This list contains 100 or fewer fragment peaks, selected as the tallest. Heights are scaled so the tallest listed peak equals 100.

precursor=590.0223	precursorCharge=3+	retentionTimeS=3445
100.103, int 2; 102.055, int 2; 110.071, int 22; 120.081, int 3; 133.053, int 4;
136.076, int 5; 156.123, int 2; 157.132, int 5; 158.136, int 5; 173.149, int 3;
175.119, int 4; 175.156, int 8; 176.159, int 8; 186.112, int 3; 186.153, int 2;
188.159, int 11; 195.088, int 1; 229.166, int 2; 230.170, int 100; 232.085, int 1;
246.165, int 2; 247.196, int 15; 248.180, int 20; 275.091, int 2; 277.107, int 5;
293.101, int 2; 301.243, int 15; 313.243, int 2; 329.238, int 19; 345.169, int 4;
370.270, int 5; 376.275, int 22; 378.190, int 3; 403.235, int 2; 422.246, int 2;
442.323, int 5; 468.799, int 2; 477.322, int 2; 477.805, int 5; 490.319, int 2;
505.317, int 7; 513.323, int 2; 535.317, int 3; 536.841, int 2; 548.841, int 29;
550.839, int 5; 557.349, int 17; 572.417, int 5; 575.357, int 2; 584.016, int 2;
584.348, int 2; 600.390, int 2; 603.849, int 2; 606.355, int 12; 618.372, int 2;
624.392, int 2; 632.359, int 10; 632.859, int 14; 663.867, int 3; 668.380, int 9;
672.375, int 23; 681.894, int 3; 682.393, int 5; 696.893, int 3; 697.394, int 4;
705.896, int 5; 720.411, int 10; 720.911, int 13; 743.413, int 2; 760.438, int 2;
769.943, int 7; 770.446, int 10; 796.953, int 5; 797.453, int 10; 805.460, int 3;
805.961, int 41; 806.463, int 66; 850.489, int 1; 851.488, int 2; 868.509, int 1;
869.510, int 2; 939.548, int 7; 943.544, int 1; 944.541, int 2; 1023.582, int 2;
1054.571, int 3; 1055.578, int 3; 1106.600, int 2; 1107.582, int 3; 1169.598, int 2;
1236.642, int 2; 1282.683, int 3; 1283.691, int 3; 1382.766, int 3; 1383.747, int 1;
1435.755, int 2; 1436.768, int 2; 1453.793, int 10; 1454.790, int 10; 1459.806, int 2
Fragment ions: 376.275 is y1, 505.317 is y2, 668.380 is y3, 513.323 is y4(2+), 548.841 is y5(2+), 606.355 is y6(2+), 663.867 is y7(2+), 720.411 is y8(2+), 329.238 is b1, 442.323 is b2, 557.349 is b3, 672.375 is b4, 743.413 is b5, 550.839 is b6(2+), 696.893 is b8(2+), 301.243 is a1, 584.016 is precursor-H2O(3+), 584.348 is precursor-NH3(3+), 102.055 is E immonium, 136.076 is Y immonium, 230.170 is cleaved tag, 697.394 is b8(2+) isotope, 720.911 is y8(2+) isotope
Interpretation: [+229.1629]-VLDDAK[+229.1629]YEK[+229.1629]
Conf.: near certain
Alternative assignments: -
PTMs: a TMT 6/10/11-plex tag on the N-terminus, a TMT 6/10/11-plex tag on K6 and a TMT 6/10/11-plex tag on K9 | Formula: C72[13C]12H137N14[15N]3O23 | Calculated mass: 1767.0387 Da | Mass error: +3.6 ppm | Intensity explained: 42% | Order taken from the database: none

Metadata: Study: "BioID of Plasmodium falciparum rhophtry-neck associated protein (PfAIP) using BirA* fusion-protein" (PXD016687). The sample comes from Plasmodium falciparum. The study characterises the rhoptry protein ARO and its interacting protein AIP in Plasmodium falciparum and their role in red blood cell invasion. Proximity biotinylation (DiQ-BioID) was used: parasites expressing PfAIP-2xFKBP-GFP and a mCherry-FRB-BirA* ligase were split into rapalog-treated and untreated cultures, biotinylated proteins were enriched and compared by TMT labelling. Sample details: material: schizont-infected erythrocytes; genotype: PfAIP-2xFKBP-GFP with mCherry-FRB-BirA* ligase; extract: streptavidin enrichment of biotinylated proteins; method: TMT labelling, nanoLC-MS/MS Q Exactive Plus, positive DDA; mixed samples: rapalog-treated and untreated. The peptides come from proteins digested with trypsin.